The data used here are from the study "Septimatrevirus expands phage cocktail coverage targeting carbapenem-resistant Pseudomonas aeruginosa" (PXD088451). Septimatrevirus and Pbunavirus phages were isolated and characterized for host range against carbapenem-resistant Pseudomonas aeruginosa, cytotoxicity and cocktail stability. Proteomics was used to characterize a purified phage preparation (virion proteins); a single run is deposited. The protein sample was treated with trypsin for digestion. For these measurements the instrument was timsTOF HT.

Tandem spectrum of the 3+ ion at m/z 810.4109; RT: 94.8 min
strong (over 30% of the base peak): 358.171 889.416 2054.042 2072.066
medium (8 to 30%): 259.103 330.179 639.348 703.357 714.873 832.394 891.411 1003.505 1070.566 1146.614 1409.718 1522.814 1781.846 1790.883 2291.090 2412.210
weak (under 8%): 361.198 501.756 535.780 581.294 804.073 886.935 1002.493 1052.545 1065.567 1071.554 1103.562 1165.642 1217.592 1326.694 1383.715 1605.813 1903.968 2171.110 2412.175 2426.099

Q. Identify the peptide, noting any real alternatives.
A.
- NSGVPALGQALGFNTIGEDLNWR (99%)

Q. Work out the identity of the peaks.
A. b3 (259.103), a4 (330.179), b4 (358.171), y2 (361.198), y8++ (501.756), b7 (639.348), y5 (703.357), y6 (832.394), y16-H2O++ (886.935), y7 (889.416), y8 (1002.493), b12 (1065.567), y9 (1103.562), y10 (1217.592), b14 (1326.694), b15-H2O (1409.718), b16-H2O (1522.814), y14 (1605.813), y16 (1790.883), y17 (1903.968), y19-H2O (2054.042), y19 (2072.066), y20 (2171.110)

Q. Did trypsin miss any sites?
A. Zero missed sites.

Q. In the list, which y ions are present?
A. y2, y5, y6, y7, y8, y9, y10, y14, y16, y17, y19 and y20.

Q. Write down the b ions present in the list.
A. b3, b4, b7, b12 and b14.

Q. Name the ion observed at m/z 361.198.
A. m/z 361.198 = y2; the last 2 residues (WR), charge 1+.